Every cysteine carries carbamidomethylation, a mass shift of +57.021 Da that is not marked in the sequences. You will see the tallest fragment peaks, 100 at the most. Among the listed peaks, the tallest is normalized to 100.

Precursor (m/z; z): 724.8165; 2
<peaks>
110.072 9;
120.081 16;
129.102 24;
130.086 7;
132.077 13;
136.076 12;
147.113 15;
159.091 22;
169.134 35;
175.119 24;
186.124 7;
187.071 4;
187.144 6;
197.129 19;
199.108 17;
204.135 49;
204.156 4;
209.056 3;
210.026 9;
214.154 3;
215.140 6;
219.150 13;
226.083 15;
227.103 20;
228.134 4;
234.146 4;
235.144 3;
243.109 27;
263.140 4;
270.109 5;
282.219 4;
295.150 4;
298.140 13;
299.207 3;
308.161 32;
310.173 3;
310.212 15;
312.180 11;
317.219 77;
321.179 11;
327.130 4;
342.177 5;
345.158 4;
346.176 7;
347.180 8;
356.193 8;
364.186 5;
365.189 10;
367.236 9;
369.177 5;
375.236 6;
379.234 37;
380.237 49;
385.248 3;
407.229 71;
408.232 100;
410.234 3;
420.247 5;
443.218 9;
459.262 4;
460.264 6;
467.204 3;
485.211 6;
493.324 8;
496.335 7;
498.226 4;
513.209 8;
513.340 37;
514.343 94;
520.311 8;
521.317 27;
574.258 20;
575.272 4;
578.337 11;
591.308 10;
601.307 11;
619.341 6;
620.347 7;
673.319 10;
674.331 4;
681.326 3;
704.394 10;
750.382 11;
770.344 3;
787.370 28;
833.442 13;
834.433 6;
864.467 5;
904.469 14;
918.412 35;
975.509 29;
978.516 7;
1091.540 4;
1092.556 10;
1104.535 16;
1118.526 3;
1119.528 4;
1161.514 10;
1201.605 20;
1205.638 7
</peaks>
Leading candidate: EGTGWMNVMMHR
P(correct): 0.90
Other candidates: nothing close
Mods: none
Molecular formula: C60H93N19O17S3
Precursor mass error: +1.8 ppm
Intensity explained: 13%
Backbone bonds with an ion: 8 of 11
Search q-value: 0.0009
Protein: NADH dehydrogenase [ubiquinone] flavoprotein 1, mitochondrial (DPMN_073525, A0A9D4BZA5)
Labelled peaks:
| m/z | ion |
|---|---|
| 175.119 | y1 |
| 312.180 | y2 |
| 443.218 | y3 |
| 574.258 | y4 |
| 787.370 | y6 |
| 918.412 | y7 |
| 1161.514 | y9 |
| 187.071 | b2 |
| 295.150 | y2-NH3 |
| 770.344 | y6-NH3 |
| 270.109 | b3-H2O |
| 327.130 | b4-H2O |
| 513.209 | b5-H2O |
| 110.072 | immonium H |
| 159.091 | immonium W |
Apparently also in the isolation window: NQLNNIMAQVSSK, 2+, precursor 723.87. Ions: y1 147.113, y2 234.146, b2 243.109, y3 321.179, b3 356.193, y4 420.247, y6 619.341, y7 750.382

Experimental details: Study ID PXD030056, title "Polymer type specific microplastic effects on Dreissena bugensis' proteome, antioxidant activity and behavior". The biological source of the sample is Dreissena rostriformis bugensis. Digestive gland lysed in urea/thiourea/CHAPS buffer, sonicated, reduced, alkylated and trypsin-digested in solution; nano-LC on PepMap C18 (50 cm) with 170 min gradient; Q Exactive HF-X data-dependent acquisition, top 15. The sample: material: digestive gland. Enzyme used for proteolysis: trypsin. Source instrument: Q Exactive HF-X.